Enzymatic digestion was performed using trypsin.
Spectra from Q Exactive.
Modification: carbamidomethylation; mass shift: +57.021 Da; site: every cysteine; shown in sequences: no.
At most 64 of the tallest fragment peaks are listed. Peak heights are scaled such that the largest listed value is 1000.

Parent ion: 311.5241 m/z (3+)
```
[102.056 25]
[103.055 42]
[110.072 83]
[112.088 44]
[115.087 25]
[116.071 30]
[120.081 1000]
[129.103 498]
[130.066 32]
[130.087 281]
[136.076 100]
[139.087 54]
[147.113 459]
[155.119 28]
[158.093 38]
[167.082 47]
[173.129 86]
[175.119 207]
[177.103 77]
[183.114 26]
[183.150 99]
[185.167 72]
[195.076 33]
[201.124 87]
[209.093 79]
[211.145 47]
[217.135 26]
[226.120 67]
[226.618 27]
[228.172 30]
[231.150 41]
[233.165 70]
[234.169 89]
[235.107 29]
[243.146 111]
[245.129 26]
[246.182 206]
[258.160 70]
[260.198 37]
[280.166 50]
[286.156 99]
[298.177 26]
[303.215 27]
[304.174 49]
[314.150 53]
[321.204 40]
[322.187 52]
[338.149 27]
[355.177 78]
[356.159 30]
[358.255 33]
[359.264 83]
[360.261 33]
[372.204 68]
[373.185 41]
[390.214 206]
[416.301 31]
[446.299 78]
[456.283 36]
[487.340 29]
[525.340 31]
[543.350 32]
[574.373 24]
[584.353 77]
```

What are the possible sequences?
NKFPSLVK, almost certain, 99%

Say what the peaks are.
120.081,imm. F
129.103,y1-H2O+
130.087,y1-NH3+
147.113,y1+
173.129,int(SL-CO)
183.114,int(SL-H2O)
201.124,int(SL)
217.135,int(FP-CO)
226.120,b2-NH3+
228.172,y2-H2O+
243.146,b2+
245.129,int(FP)
246.182,y2+
280.166,int(PSL-H2O)
298.177,int(PSL)
359.264,y3+
372.204,b3-H2O+
373.185,b3-NH3+
390.214,b3+
446.299,y4+
525.340,y5-H2O+
543.350,y5+

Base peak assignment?
m/z 120.081 is assigned as imm. F, that is, the immonium ion of phenylalanine.

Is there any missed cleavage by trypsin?
n = 1; after K2.

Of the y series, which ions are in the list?
y1, y2, y3, y4 and y5.